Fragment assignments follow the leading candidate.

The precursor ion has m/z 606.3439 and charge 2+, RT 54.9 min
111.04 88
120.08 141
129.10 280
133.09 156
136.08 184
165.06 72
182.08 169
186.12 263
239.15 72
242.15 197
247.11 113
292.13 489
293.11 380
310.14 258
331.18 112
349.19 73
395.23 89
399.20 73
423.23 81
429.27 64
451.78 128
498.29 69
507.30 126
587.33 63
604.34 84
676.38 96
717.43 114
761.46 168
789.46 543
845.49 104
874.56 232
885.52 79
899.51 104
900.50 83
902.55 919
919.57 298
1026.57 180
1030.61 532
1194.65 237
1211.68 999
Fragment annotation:
m/z 136.08: immonium Y
m/z 182.08: y1
m/z 186.12: b2
m/z 242.15: internal LQ
m/z 292.13: y2-H2O
m/z 293.11: y2-NH3
m/z 310.14: y2
m/z 331.18: b3-H2O
m/z 349.19: b3
m/z 395.23: b7 2+
m/z 423.23: y3
m/z 451.78: b8 2+
m/z 507.30: b9-NH3 2+
m/z 587.33: b5-H2O
m/z 676.38: b6
m/z 789.46: b7
m/z 874.56: a8
m/z 885.52: b8-NH3
m/z 902.55: b8
m/z 1026.57: y8
m/z 1030.61: b9
m/z 1211.68: precursor
Putative peptide: GKYKQALLQY [0.99]
Mods: none | Theoretical neutral mass: 1210.6710 Da | Mass error: +1.8 ppm | Share of listed intensity explained: 73% | Bonds covered: 6 of 9 | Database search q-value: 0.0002 | Organism: Homo sapiens

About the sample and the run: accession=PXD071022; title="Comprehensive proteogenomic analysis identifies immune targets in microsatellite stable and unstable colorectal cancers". The sample was sourced from Homo sapiens. Sample conditions: material: primary tumor tissue (colon); clinical group: colorectal adenocarcinoma; extract: HLA class I peptides (W6/32 immunoprecipitation). The peptides were analyzed without enzymatic digestion. Instrument | Orbitrap Ascend.